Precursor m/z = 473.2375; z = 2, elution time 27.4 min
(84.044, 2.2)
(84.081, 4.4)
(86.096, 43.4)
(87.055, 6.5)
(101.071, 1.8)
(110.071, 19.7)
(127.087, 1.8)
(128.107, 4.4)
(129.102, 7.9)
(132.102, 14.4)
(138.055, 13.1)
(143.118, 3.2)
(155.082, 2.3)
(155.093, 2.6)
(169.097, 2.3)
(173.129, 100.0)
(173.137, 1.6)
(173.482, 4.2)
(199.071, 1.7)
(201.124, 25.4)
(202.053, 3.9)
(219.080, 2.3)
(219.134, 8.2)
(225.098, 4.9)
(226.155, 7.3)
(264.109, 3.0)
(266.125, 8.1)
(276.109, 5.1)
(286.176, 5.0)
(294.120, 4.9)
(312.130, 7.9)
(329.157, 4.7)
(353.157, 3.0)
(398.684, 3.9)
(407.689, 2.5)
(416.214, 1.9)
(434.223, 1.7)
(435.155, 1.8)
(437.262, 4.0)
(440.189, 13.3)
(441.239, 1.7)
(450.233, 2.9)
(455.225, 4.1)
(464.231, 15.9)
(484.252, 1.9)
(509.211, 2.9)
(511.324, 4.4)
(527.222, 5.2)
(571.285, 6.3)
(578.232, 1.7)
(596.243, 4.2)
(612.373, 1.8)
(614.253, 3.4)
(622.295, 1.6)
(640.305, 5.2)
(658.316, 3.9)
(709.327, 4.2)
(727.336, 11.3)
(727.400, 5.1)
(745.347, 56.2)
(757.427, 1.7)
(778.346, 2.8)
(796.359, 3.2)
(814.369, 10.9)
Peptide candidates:
- SLSSHQSSL (99%)
Chemical formula: C38H64N12O16; Calculated mass: 944.4563 Da; Intensity explained: 74%; Cleavages seen: 7 of 8; Protein's organism: Homo sapiens
Identified fragments: {"84.044": "imm. Q-NH3", "86.096": "imm. L/I", "101.071": "imm. Q", "110.071": "imm. H", "132.102": "y1", "173.129": "a2", "201.124": "b2", "219.134": "y2", "225.098": "int. SH", "266.125": "int. HQ", "294.120": "int. SSH-H2O", "312.130": "int. SSH", "353.157": "int. SHQ", "398.684": "b8-H2O 2+", "407.689": "b8 2+", "416.214": "y4-H2O", "434.223": "y4", "440.189": "int. SSHQ", "464.231": "precursor-H2O 2+", "571.285": "y5", "622.295": "b6-H2O", "640.305": "b6", "658.316": "y6", "709.327": "b7-H2O", "727.336": "b7", "745.347": "y7", "796.359": "b8-H2O", "814.369": "b8"}
Likely also present: AM[Oxidation]DTPKPAV, 2+, precursor 473.24. Ions: b2 219.080, y3 286.176, b4 435.155, y5 511.324, y6 612.373, y7 727.400

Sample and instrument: Source organism: Homo sapiens. Recorded for this sample: run type: fraction series; strain: SK-N-MC expressing HLA-A*02:01; material: cells; health: Ewing sarcoma; treatment: interferon gamma; dose: 100 IU/mL; time: 24 h; extract: HLA class I peptides (bb7.2 immunoprecipitation); fraction: 1. Prep note: protease digestion skipped. Instrument: Orbitrap Fusion (fragmentation by HCD).